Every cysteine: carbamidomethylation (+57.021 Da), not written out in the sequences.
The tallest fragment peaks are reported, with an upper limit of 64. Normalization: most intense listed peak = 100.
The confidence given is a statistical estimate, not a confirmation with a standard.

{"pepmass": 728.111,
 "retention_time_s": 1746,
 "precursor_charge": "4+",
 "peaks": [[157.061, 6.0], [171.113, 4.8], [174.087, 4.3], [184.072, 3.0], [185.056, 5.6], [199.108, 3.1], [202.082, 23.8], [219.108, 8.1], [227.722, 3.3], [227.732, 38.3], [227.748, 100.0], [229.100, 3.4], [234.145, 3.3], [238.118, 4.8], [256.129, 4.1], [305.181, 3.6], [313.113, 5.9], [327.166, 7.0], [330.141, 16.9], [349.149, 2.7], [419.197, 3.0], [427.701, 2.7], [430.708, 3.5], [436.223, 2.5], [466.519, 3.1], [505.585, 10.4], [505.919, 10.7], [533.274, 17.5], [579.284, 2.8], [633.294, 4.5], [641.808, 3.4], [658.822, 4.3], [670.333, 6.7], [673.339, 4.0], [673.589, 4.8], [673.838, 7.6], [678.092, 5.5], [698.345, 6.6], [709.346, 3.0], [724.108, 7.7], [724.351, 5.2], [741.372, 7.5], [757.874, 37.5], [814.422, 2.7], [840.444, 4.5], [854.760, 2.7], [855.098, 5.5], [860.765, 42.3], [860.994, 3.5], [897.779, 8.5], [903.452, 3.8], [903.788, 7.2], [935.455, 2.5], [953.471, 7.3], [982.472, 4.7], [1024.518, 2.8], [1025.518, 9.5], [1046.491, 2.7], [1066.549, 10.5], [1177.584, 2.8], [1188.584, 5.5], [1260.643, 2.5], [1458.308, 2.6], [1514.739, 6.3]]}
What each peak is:
234.145 → y2
305.181 → y3
436.223 → y4
533.274 → y5
670.333 → y6
741.372 → y7
840.444 → y8
1025.518 → y10
1188.584 → y11
658.822 → y13 2+
709.346 → y14 2+
1514.739 → y15
757.874 → y15 2+
505.585 → y15 3+
814.422 → y16 2+
860.765 → y26 3+
903.452 → y27 3+
202.082 → b2
330.141 → b3
641.808 → b13 2+
698.345 → b14 2+
419.197 → y4-NH3
184.072 → b2-H2O
185.056 → b2-NH3
313.113 → b3-NH3
633.294 → b13-NH3 2+
174.087 → a2
171.113 → internal AV
199.108 → internal PT
229.100 → internal PM
238.118 → internal PTG-H2O
256.129 → internal PTG
327.166 → internal PTGA
349.149 → internal YGQ
579.284 → internal PSSAVH
505.919 → y15 3+ M+1
903.788 → y27 3+ M+1
Likeliest peptide: SNQPSSAVHSSTVIPTGAYGQVAHPMASK
Posterior probability: 99%
Other possibilities: none
Elemental formula: C124H197N37O42S

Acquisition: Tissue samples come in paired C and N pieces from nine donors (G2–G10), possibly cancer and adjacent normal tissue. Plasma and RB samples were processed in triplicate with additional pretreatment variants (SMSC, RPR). Digested with trypsin. Fragmentation type: HCD.